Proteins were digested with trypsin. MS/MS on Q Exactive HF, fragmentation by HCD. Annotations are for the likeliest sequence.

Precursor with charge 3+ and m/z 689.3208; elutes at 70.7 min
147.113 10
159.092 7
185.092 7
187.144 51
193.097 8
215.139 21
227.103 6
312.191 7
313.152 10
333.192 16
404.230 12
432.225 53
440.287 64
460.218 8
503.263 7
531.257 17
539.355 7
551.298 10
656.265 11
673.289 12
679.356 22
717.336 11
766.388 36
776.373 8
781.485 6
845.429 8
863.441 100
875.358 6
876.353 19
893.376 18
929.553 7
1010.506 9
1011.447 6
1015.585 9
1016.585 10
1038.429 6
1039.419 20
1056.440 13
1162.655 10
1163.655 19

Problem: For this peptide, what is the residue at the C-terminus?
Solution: Lysine (K)

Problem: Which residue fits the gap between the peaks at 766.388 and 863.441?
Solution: The peaks are 97.053 apart, matching proline (P) with residue mass 97.053.

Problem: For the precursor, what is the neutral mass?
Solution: Applying (m/z − 1.00728) × 3 yields 2064.941 Da.

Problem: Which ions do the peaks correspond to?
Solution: {"y1": 147.113, "Imm-W": 159.092, "internal PS": 185.092, "internal PE": 227.103, "internal PSGA": 313.152, "y2": 333.192, "y3": 404.230, "y8(2+)": 432.225, "internal PSGAF": 460.218, "internal PSGAFA": 531.257, "y4": 551.298, "b6-17": 656.265, "b6": 673.289, "y6": 679.356, "y7": 766.388, "y8-18": 845.429, "y8": 863.441, "b8-17": 876.353, "b8": 893.376, "y9": 1010.506, "b9-18": 1038.429, "b9-17": 1039.419, "b9": 1056.440}

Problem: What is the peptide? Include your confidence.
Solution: FGPENQYGYFPSGAFAWK, probability 99%

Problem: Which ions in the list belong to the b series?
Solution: b6, b8 and b9.

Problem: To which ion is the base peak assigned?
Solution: m/z: 863.441 | Ion: y8 | Description: the last 8 residues (PSGAFAWK), charge 1+

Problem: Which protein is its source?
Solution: Iron complex outermembrane recepter protein (SAMN05192540_0721, A0A1H4K2I2, Maribacter dokdonensis), residues 635 to 652; it is shared, with other genes numbering 1.